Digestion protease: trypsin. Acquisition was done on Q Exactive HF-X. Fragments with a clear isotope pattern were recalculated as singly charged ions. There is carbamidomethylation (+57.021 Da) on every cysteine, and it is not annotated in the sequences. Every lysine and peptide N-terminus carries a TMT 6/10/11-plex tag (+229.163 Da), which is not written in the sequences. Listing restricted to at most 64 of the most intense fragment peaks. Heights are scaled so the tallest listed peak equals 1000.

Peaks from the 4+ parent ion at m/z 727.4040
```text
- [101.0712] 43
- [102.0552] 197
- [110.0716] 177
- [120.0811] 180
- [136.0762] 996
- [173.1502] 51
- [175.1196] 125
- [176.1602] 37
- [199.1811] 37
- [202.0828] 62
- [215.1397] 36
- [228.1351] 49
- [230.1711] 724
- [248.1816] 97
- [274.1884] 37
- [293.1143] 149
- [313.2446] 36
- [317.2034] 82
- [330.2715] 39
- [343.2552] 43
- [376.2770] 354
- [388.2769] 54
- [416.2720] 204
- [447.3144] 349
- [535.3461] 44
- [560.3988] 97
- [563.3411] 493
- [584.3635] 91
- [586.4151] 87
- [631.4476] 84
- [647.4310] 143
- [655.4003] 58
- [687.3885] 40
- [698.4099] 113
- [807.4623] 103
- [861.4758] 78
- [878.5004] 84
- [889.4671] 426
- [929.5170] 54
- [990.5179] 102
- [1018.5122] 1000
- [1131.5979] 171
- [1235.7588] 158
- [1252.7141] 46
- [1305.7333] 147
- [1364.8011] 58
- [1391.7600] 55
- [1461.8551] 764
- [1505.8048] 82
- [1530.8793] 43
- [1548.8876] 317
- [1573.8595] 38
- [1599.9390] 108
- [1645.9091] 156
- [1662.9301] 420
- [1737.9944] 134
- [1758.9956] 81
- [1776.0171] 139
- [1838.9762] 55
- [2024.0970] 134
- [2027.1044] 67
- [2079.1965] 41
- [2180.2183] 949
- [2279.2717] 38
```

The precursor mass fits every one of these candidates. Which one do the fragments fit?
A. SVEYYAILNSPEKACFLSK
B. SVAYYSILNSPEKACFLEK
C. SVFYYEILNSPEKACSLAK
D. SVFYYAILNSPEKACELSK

The peptide is SVFYYEILNSPEKACSLAK (C).

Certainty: very strong
Peak identities: Imm-E = 102.0552, Imm-F = 120.0811, Imm-Y = 136.0762, internal NS = 202.0828, internal LN = 228.1351, tag ion = 230.1711, internal YE = 293.1143, b1+ = 317.2034, y1+ = 376.2770, a2+ = 388.2769, b2+ = 416.2720, y2+ = 447.3144, a3+ = 535.3461, y3+ = 560.3988, b3+ = 563.3411, internal PEK = 584.3635, y4+ = 647.4310, internal PEKA = 655.4003, y5+ = 807.4623, y6-NH3+ = 861.4758, y6+ = 878.5004, b5+ = 889.4671, a6+ = 990.5179, b6+ = 1018.5122, b7+ = 1131.5979, y7+ = 1235.7588, y8+ = 1364.8011, y9+ = 1461.8551, y10-H2O+ = 1530.8793, y10+ = 1548.8876, y11-NH3+ = 1645.9091, y11+ = 1662.9301, y12-NH3+ = 1758.9956, y12+ = 1776.0171